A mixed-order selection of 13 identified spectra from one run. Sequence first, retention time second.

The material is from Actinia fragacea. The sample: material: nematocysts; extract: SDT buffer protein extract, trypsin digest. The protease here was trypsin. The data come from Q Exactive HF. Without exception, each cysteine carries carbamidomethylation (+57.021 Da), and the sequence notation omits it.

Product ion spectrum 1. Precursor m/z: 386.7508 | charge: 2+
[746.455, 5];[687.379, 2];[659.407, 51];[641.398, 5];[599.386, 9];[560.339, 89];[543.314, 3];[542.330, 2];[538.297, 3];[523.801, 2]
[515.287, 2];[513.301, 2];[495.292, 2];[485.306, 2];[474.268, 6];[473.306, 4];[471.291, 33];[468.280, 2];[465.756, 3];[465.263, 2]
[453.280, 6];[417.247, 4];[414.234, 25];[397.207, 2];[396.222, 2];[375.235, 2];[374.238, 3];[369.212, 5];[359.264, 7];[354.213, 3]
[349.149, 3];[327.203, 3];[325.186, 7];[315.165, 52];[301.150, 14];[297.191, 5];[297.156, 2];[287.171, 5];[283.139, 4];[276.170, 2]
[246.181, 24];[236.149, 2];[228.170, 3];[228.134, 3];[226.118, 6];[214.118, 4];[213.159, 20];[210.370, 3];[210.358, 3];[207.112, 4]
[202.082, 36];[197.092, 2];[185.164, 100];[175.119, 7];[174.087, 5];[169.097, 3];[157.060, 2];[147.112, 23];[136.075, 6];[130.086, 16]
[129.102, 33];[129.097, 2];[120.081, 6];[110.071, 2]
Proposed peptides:
  IVSNLVK [95%]
Peak labels:
m/z 185.164: a2
m/z 560.339: y5
m/z 315.165: int(SNL)
m/z 659.407: y6
m/z 202.082: int(SN)
m/z 129.102: y1-H2O
m/z 414.234: b4
m/z 246.181: y2
m/z 147.112: y1
m/z 213.159: b2
m/z 130.086: y1-NH3
m/z 301.150: int(VSN)
m/z 359.264: y3
m/z 174.087: int(SN-CO)
m/z 641.398: y6-H2O
m/z 473.306: y4
m/z 283.139: int(VSN-H2O)
m/z 228.134: int(NL)
m/z 543.314: y5-NH3
m/z 228.170: y2-H2O
m/z 397.207: b4-NH3
m/z 396.222: b4-H2O
m/z 542.330: y5-H2O
m/z 297.156: int(SNL-H2O)
Probable co-eluting peptide: IVNSFKPGAVK (3+, m/z 387.23): b3 327.203, y4 374.238, y5 471.291, y6 599.386, y7 746.455
Recorded at 23.4 min

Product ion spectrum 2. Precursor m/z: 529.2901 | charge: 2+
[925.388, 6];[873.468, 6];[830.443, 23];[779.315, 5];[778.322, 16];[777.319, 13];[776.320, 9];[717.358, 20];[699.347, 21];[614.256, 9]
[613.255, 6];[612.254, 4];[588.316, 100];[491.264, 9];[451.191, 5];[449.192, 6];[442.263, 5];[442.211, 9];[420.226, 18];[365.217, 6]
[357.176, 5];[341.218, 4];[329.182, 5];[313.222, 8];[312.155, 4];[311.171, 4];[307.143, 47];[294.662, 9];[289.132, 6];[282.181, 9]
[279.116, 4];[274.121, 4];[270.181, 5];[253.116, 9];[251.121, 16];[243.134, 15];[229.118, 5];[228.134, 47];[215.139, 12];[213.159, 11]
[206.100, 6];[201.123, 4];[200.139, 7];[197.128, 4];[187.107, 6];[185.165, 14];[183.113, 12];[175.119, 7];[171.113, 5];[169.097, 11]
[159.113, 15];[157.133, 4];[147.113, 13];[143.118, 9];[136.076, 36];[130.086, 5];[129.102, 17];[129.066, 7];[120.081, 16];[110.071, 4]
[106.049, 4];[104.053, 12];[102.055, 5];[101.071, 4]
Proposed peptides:
  AGVLEPAICK [99%]
Peak labels:
m/z 588.316: y5
m/z 307.143: y2
m/z 228.134: b3
m/z 830.443: y7
m/z 699.347: y6-H2O
m/z 717.358: y6
m/z 420.226: y3
m/z 129.102: y1-H2O
m/z 243.134: int(LE)
m/z 185.165: int(VL-CO)
m/z 147.113: y1
m/z 215.139: int(LE-CO)
m/z 213.159: int(VL)
m/z 169.097: int(PA)
m/z 442.211: int(PAIC)
m/z 491.264: y4
m/z 294.662: y5++
m/z 282.181: int(PAI)
m/z 313.222: a4
m/z 200.139: a3
m/z 129.066: b2
m/z 289.132: y2-H2O
m/z 130.086: y1-NH3
m/z 270.181: int(GVL)
m/z 102.055: imm E
m/z 274.121: int(IC)
m/z 341.218: b4
m/z 101.071: a2
Recorded at 35.3 min

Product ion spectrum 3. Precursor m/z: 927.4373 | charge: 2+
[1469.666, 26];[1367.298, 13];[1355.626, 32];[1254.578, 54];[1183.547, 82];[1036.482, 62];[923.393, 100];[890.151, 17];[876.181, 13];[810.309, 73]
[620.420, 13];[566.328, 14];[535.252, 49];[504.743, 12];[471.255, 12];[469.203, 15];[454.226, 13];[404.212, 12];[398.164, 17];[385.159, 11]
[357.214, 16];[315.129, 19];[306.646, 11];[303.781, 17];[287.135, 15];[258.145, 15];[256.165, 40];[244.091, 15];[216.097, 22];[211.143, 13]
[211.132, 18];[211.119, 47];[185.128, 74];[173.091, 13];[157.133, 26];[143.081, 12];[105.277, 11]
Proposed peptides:
  LAAENTAFLLCDMQEK [90%]
Peak labels:
m/z 923.393: y7
m/z 1183.547: y9
m/z 185.128: b2
m/z 810.309: y6
m/z 1036.482: y8
m/z 1254.578: y10
m/z 535.252: y4
m/z 256.165: b3
m/z 1355.626: y11
m/z 1469.666: y12
m/z 157.133: a2
m/z 216.097: int(NT)
m/z 315.129: int(AEN)
m/z 287.135: int(NTA)
m/z 258.145: y2-H2O
m/z 244.091: int(EN)
m/z 173.091: int(TA)
m/z 143.081: int(AA)
m/z 404.212: y3
Recorded at 64.2 min

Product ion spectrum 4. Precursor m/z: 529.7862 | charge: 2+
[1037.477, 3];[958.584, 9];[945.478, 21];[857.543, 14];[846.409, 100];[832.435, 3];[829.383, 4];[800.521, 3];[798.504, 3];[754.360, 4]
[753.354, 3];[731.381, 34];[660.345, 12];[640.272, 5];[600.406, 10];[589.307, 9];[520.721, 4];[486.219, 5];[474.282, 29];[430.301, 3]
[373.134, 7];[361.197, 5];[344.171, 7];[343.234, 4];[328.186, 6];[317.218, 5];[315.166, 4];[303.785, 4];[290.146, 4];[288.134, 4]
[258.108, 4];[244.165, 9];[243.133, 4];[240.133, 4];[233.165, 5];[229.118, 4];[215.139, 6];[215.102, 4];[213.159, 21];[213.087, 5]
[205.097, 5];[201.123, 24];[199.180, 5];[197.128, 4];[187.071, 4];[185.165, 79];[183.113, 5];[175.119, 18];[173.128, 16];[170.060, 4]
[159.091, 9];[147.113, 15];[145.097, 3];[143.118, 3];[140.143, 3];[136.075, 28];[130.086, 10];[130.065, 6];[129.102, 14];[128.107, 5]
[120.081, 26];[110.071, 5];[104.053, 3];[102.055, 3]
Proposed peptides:
  IVDAADLWR [99%]
Peak labels:
m/z 846.409: y7
m/z 185.165: a2
m/z 731.381: y6
m/z 474.282: y3
m/z 213.159: b2
m/z 945.478: y8
m/z 175.119: y1
m/z 660.345: y5
m/z 159.091: imm W
m/z 589.307: y4
m/z 344.171: y2-NH3
m/z 373.134: int(DAAD)
m/z 328.186: b3
m/z 361.197: y2
m/z 829.383: y7-NH3
m/z 187.071: int(DA)
m/z 229.118: int(DL)
m/z 215.102: int(VD)
m/z 258.108: int(DAA)
Probable co-eluting peptide: VTGSIGLLGIK (2+, m/z 529.33): y1 147.113, b2 201.123, y3 317.218, y4 430.301, y6 600.406, y8 800.521, y9 857.543
Recorded at 55.5 min

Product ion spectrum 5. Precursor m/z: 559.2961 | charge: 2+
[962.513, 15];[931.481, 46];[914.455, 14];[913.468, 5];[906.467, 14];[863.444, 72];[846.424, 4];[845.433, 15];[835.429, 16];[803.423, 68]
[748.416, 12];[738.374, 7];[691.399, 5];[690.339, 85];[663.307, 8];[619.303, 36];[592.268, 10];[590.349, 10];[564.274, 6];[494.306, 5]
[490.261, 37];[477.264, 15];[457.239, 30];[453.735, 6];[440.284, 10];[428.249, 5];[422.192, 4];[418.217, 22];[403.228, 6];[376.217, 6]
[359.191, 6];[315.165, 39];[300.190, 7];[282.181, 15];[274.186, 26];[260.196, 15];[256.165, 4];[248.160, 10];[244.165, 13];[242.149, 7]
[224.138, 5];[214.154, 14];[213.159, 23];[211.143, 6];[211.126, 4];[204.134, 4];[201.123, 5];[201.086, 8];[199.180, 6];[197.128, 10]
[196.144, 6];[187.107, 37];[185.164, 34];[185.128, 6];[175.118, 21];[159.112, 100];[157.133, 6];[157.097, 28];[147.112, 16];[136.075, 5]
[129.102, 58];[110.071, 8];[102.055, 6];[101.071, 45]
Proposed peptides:
  SVQLAESEVR [99%]
Peak labels:
m/z 159.112: a2
m/z 690.339: y6
m/z 803.423: y7
m/z 931.481: y8
m/z 101.071: imm Q
m/z 315.165: b3
m/z 490.261: y4
m/z 187.107: b2
m/z 619.303: y5
m/z 457.239: y8-H2O++
m/z 274.186: y2
m/z 175.118: y1
m/z 214.154: int(QL-CO)
m/z 914.455: y8-NH3
m/z 201.086: int(AE)
m/z 242.149: int(QL)
m/z 157.133: int(LA-CO)
m/z 403.228: y3
m/z 102.055: imm E
m/z 185.128: int(LA)
m/z 913.468: y8-H2O
m/z 428.249: b4
Recorded at 26.8 min

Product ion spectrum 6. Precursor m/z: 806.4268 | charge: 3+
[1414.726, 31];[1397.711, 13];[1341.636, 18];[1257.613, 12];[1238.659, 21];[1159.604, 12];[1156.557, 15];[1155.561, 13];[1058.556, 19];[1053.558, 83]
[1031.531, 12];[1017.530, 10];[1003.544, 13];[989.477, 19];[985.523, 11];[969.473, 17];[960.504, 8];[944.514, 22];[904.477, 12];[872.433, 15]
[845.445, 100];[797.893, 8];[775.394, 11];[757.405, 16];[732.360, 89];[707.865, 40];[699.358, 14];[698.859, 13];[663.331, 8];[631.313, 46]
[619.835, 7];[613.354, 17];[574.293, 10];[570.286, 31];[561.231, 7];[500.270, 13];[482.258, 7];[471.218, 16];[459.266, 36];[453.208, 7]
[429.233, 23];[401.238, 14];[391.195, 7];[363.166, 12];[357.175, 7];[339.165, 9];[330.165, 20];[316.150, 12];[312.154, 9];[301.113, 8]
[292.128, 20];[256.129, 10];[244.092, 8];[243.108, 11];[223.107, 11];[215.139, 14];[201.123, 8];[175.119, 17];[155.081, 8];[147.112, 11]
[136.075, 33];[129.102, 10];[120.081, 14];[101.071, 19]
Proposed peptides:
  LTDVLAYQVPGTTNVLTGDNGIR [95%]
Peak labels:
m/z 845.445: y8
m/z 732.360: y7
m/z 631.313: y6
m/z 707.865: y14++
m/z 459.266: y4
m/z 136.075: imm Y
m/z 1414.726: y14
m/z 570.286: int(PGTTNV)
m/z 429.233: b4
m/z 944.514: y9
m/z 330.165: b3
m/z 292.128: int(YQ)
m/z 101.071: imm Q
m/z 1058.556: y10
m/z 613.354: b6
m/z 175.119: y1
m/z 757.405: y15++
m/z 471.218: int(PGTTN)
m/z 215.139: b2
m/z 401.238: a4
m/z 699.358: y14-NH3++
m/z 698.859: y14-H2O++
m/z 1003.544: b9
m/z 904.477: b8
m/z 316.150: int(TDV)
m/z 1159.604: y11
m/z 363.166: int(AYQ)
m/z 256.129: int(PGT)
m/z 574.293: y5
m/z 312.154: b3-H2O
m/z 155.081: int(PG)
m/z 391.195: int(YQV)
m/z 357.175: int(PGTT)
Recorded at 74.8 min

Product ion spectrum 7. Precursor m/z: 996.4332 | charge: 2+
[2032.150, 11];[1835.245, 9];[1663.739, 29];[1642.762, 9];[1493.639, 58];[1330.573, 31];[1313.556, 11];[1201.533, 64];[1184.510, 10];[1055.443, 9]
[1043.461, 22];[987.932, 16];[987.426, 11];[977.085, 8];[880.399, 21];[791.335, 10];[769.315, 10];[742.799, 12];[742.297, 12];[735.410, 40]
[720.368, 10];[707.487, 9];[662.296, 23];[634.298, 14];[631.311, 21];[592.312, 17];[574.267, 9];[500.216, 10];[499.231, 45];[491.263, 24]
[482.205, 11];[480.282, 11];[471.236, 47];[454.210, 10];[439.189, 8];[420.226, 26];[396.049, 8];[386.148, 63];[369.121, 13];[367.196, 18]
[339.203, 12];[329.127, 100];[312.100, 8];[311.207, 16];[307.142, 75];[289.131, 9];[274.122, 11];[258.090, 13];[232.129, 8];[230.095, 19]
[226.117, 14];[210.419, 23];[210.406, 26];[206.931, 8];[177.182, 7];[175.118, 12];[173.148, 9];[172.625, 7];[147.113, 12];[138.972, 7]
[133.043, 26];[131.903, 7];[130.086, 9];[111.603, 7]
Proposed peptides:
  CPAGLYEGTYCQTAICK [99%]
Peak labels:
m/z 329.127: b3
m/z 307.142: y2
m/z 1201.533: y10
m/z 386.148: b4
m/z 1493.639: y12
m/z 471.236: a5
m/z 499.231: b5
m/z 1330.573: y11
m/z 1663.739: y14
m/z 420.226: y3
m/z 133.043: a1
m/z 491.263: y4
m/z 662.296: b6
m/z 1043.461: y8
m/z 880.399: y7
m/z 631.311: int(PAGLYE)
m/z 230.095: a2
m/z 592.312: y5
m/z 987.932: p-H2O++ isotope
m/z 226.117: int(PAG)
m/z 634.298: a6
m/z 258.090: b2
m/z 339.203: int(PAGL)
m/z 147.113: y1
m/z 1313.556: y11-NH3
m/z 274.122: int(IC)
m/z 987.426: p-H2O++
m/z 720.368: y6
m/z 791.335: b7
m/z 1184.510: y10-NH3
m/z 289.131: y2-H2O
m/z 130.086: y1-NH3
Recorded at 44.7 min

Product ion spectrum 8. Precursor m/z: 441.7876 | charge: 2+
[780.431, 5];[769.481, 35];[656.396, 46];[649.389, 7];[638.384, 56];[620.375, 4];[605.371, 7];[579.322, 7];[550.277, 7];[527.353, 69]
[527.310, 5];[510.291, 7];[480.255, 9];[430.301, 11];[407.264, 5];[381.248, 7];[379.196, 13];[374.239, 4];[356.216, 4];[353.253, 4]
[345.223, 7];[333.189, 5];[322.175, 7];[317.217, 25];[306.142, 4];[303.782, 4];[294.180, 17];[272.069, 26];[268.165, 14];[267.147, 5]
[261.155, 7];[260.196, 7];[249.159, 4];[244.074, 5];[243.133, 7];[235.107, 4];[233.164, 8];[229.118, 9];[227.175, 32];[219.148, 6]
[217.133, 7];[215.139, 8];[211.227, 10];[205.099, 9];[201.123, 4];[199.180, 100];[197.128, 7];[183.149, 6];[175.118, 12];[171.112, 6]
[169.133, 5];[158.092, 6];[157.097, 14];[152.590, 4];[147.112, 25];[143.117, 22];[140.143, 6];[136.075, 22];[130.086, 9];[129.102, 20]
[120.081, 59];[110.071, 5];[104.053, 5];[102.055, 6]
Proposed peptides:
  LLEPLGLK [99%]
Peak labels:
m/z 199.180: a2
m/z 527.353: y5
m/z 638.384: y6-H2O
m/z 656.396: y6
m/z 769.481: y7
m/z 227.175: b2
m/z 147.112: y1
m/z 317.217: y3
m/z 143.117: int(LG-CO)
m/z 129.102: y1-H2O
m/z 268.165: int(PLG)
m/z 430.301: y4
m/z 130.086: y1-NH3
m/z 215.139: int(LE-CO)
m/z 260.196: y2
m/z 243.133: int(LE)
m/z 381.248: int(PLGL)
m/z 102.055: imm E
m/z 171.112: int(LG)
m/z 356.216: b3
Recorded at 51.0 min

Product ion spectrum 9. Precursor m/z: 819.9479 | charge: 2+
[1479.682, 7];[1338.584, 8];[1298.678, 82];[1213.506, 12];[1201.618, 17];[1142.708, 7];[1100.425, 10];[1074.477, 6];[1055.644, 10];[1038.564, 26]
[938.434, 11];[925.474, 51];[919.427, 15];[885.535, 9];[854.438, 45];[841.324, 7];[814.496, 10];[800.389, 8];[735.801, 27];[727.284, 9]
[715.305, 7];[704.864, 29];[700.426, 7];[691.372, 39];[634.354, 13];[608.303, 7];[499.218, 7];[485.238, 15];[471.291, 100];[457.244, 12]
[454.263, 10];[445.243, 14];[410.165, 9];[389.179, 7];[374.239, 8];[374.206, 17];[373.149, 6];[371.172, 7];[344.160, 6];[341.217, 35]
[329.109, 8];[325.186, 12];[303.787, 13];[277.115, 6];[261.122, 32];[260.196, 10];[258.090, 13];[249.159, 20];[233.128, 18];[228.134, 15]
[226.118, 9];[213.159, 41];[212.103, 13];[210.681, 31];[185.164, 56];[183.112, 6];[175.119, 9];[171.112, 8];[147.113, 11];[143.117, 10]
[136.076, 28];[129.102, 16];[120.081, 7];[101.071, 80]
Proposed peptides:
  IVQPYIAYGYPNLK [99%]
Peak labels:
m/z 471.291: y4
m/z 1298.678: y11
m/z 101.071: imm Q
m/z 185.164: a2
m/z 925.474: y8
m/z 854.438: y7
m/z 213.159: b2
m/z 691.372: y6
m/z 341.217: b3
m/z 261.122: int(PY)
m/z 136.076: imm Y
m/z 1038.564: y9
m/z 233.128: int(PY-CO)
m/z 1201.618: y10
m/z 374.206: int(PYI)
m/z 129.102: y1-H2O
m/z 228.134: int(VQ)
m/z 445.243: int(PYIA)
m/z 212.103: int(PN)
m/z 634.354: y5
m/z 325.186: int(VQP)
m/z 147.113: y1
m/z 454.263: y4-NH3
m/z 260.196: y2
m/z 226.118: int(QP)
m/z 374.239: y3
m/z 389.179: int(QPY)
m/z 608.303: int(PYIAY)
Recorded at 60.6 min

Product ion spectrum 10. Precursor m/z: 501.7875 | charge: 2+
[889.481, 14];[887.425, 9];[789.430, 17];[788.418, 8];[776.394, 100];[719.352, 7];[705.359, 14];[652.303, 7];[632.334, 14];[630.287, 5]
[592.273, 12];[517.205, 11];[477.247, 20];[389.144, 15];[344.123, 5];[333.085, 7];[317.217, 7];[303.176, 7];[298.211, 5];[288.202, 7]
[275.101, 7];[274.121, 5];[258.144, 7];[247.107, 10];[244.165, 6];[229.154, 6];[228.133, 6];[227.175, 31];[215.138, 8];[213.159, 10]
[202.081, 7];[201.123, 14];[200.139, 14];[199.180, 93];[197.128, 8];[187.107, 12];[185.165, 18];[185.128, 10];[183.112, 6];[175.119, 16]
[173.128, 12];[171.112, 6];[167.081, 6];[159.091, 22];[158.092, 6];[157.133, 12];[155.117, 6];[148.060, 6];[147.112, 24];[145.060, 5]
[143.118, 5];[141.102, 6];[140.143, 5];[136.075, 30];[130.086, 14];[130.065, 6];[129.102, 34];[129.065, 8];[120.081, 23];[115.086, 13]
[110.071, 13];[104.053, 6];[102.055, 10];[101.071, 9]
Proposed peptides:
  IIALDCGIK [99%]
Peak labels:
m/z 776.394: y7
m/z 199.180: a2
m/z 129.102: y1-H2O
m/z 227.175: b2
m/z 147.112: y1
m/z 477.247: y4
m/z 389.144: int(LDC)
m/z 889.481: y8
m/z 130.086: y1-NH3
m/z 705.359: y6
m/z 592.273: y5
m/z 333.085: int(DCG)
m/z 317.217: y3
m/z 298.211: b3
Recorded at 43.0 min

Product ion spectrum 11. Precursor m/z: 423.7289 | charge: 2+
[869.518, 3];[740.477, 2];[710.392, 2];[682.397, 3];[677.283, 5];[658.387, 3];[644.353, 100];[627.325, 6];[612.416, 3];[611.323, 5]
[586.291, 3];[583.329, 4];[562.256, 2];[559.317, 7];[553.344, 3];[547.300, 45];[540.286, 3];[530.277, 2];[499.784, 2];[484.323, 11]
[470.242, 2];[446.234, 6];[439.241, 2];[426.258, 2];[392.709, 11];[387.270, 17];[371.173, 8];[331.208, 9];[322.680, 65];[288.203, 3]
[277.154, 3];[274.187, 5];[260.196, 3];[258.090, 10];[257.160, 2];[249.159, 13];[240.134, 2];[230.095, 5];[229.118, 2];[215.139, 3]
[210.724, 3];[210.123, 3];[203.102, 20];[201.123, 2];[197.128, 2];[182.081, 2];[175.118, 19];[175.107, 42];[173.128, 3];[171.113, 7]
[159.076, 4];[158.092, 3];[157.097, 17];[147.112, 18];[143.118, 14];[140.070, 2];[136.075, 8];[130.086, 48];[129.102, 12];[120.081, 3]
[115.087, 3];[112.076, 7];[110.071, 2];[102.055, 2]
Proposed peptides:
  TTPCLVR [99%]
Peak labels:
m/z 644.353: y5
m/z 322.680: y5++
m/z 547.300: y4
m/z 175.107: a2
m/z 203.102: b2
m/z 175.118: y1
m/z 387.270: y3
m/z 258.090: int(PC)
m/z 371.173: int(PCL)
m/z 627.325: y5-NH3
m/z 230.095: int(PC-CO)
m/z 274.187: y2
m/z 158.092: y1-NH3
m/z 470.242: int(PCLV)
m/z 257.160: y2-NH3
m/z 530.277: y4-NH3
Probable co-eluting peptide: RPGQTAVIDGVR (3+, m/z 423.57): y3 331.208, b4 439.241, y4 446.234, b5 540.286, y5 559.317, b6 611.323, y6 658.387, b7 710.392
Recorded at 21.3 min

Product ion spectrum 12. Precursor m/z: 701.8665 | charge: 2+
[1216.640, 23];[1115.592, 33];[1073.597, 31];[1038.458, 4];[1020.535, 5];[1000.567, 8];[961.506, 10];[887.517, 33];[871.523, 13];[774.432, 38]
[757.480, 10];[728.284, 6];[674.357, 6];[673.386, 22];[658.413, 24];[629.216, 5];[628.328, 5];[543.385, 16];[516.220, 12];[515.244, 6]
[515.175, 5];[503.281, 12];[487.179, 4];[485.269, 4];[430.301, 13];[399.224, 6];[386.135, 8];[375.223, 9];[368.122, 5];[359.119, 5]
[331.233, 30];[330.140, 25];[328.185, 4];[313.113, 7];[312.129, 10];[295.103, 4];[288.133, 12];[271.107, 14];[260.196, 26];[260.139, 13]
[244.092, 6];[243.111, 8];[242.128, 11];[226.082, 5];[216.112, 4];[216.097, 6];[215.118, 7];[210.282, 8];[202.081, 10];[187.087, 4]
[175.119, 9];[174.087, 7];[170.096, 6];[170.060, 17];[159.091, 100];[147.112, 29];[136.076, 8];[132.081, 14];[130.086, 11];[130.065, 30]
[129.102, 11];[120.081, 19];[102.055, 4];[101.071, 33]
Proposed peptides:
  WTDENVDLVALK [99%]
Peak labels:
m/z 159.091: imm W
m/z 1115.592: y10
m/z 331.233: y3
m/z 147.112: y1
m/z 260.196: y2
m/z 658.413: y6
m/z 1216.640: y11
m/z 543.385: y5
m/z 260.139: a2
m/z 430.301: y4
m/z 871.523: y8
m/z 288.133: b2
m/z 130.086: y1-NH3
m/z 129.102: y1-H2O
m/z 757.480: y7
m/z 1000.567: y9
m/z 728.284: b6-NH3
m/z 399.224: int(DLVA)
m/z 244.092: int(EN)
m/z 216.097: int(EN-CO)
m/z 629.216: b5-NH3
m/z 359.119: int(DEN)
m/z 226.082: int(EN-H2O)
m/z 102.055: imm E
m/z 328.185: int(VDL)
Recorded at 58.3 min

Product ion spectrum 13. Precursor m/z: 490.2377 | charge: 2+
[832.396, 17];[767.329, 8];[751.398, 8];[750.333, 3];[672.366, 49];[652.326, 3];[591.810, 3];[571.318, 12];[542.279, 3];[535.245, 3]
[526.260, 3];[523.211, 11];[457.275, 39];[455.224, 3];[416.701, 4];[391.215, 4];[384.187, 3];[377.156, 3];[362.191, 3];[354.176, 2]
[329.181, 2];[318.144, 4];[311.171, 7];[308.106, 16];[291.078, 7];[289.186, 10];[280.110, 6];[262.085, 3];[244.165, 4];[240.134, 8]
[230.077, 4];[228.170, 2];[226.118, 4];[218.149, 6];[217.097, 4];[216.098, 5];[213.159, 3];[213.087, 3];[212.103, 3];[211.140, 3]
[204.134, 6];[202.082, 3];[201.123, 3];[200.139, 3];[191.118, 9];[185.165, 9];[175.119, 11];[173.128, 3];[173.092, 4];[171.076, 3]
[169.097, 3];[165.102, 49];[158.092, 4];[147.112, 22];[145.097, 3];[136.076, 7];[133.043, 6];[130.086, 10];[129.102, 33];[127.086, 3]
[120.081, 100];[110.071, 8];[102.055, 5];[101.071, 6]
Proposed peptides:
  FCTNPAAAK [99%]
Peak labels:
m/z 120.081: imm F
m/z 672.366: y7
m/z 457.275: y5
m/z 129.102: y1-H2O
m/z 147.112: y1
m/z 832.396: y8
m/z 308.106: b2
m/z 571.318: y6
m/z 130.086: y1-NH3
m/z 289.186: y3
m/z 240.134: int(PAA)
m/z 311.171: int(PAAA)
m/z 280.110: a2
m/z 133.043: imm C(cam)
m/z 218.149: y2
m/z 216.098: int(TN)
m/z 416.701: y8++
m/z 384.187: int(TNPA)
m/z 169.097: int(PA)
m/z 201.123: y2-NH3
m/z 262.085: int(CT)
m/z 200.139: y2-H2O
m/z 212.103: int(NP)
m/z 354.176: int(NPAA)
Recorded at 18.8 min